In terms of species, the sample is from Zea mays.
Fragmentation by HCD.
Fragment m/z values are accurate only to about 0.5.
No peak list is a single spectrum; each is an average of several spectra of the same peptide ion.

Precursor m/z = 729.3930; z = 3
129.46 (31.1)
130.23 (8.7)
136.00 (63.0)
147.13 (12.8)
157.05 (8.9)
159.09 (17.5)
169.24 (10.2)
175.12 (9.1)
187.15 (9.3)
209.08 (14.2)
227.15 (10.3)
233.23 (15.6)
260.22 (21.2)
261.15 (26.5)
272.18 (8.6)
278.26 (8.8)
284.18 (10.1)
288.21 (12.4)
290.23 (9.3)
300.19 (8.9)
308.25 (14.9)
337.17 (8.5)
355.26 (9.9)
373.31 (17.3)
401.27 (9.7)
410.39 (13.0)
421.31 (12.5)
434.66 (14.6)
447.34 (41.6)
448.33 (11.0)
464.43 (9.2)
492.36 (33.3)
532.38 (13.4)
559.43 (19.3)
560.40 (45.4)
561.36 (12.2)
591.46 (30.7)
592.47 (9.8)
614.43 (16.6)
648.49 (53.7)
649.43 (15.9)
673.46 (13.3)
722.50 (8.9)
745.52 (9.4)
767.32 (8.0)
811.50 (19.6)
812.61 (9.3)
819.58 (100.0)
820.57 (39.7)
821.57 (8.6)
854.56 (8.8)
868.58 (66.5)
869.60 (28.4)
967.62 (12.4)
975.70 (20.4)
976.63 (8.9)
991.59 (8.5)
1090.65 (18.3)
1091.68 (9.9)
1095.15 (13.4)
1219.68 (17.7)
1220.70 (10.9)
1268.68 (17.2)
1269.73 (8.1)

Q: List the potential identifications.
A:
1. HAVLAVGYGVEDGVPYWLIK [99%]

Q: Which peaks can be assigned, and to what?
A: [(147.13, "y1"), (260.22, "y2"), (373.31, "y3"), (559.43, "y4"), (722.50, "y5"), (819.58, "y6"), (410.39, "y6++"), (975.70, "y8"), (1090.65, "y9"), (1219.68, "y10"), (209.08, "b2"), (308.25, "b3"), (421.31, "b4"), (492.36, "b5"), (591.46, "b6"), (648.49, "b7"), (811.50, "b8"), (868.58, "b9"), (967.62, "b10"), (1268.68, "b13"), (290.23, "b3-H2O"), (136.00, "Y immonium"), (159.09, "W immonium"), (592.47, "b6 isotope"), (649.43, "b7 isotope"), (812.61, "b8 isotope"), (820.57, "y6 isotope"), (869.60, "b9 isotope"), (976.63, "y8 isotope"), (1091.68, "y9 isotope"), (1220.70, "y10 isotope"), (1269.73, "b13 isotope")]

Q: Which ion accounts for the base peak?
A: The signal at m/z 819.58 is annotated y6: the last 6 residues (PYWLIK), charge 1+.

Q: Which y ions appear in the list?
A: y1, y2, y3, y4, y5, y6, y8, y9 and y10.

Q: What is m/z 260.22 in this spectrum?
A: At m/z 260.22 the ion is y2, which denotes the last 2 residues (IK), charge 1+.

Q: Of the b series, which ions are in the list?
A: b2, b3, b4, b5, b6, b7, b8, b9, b10 and b13.